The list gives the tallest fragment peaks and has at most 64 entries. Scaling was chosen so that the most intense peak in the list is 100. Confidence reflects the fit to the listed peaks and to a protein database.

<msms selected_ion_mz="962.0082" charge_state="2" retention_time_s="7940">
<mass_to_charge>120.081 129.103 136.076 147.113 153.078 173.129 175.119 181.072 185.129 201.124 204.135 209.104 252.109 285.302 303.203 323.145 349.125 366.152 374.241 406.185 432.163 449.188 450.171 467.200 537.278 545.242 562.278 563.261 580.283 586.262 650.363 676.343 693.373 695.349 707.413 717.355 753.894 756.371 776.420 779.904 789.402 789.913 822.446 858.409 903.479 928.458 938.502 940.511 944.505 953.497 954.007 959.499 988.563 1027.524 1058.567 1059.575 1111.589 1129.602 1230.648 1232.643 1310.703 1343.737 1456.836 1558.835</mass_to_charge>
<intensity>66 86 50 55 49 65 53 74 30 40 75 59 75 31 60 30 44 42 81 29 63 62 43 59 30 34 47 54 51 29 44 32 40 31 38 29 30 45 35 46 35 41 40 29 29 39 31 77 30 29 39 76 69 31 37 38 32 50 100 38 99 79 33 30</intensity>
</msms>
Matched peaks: 120.081 = imm(F), 129.103 = y1-18, 147.113 = y1, 153.078 = a1, 181.072 = b1, 204.135 = y2, 252.109 = b2, 303.203 = y3, 349.125 = b3-17, 366.152 = b3, 374.241 = y4, 449.188 = b4-18, 450.171 = b4-17, 467.200 = b4, 562.278 = b5-18, 563.261 = b5-17, 580.283 = b5, 676.343 = b6-17, 693.373 = b6, 707.413 = y7, 717.355 = b13-17(2+), 822.446 = y8, 953.497 = p-17(2+), 954.007 = p-17(2+)+i, 959.499 = y9, 1058.567 = y10, 1059.575 = y10+i, 1111.589 = y11-18, 1129.602 = y11, 1230.648 = y12, 1343.737 = y13, 1456.836 = y14
Interpretation: [Carbamyl]-HANTLITAVHDSFVAVGK (0.99)
Molecular formula: C85H135N25O26
Backbone bonds with an ion: 15 of 17
Source protein: Telomere-associated protein RIF1 (RIF1, Q5UIP0)
Protein's organism: Homo sapiens
Observed mass: 1922.002 Da

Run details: Species of origin: Homo sapiens. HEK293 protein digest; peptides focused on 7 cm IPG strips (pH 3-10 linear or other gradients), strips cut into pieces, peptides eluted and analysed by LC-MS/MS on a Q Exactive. Recorded for this sample: run type: fraction series; strain: HEK293; material: cells; dose: 250 µg peptide; fraction: 05. Digestion: trypsin. The experiment used HCD for fragmentation.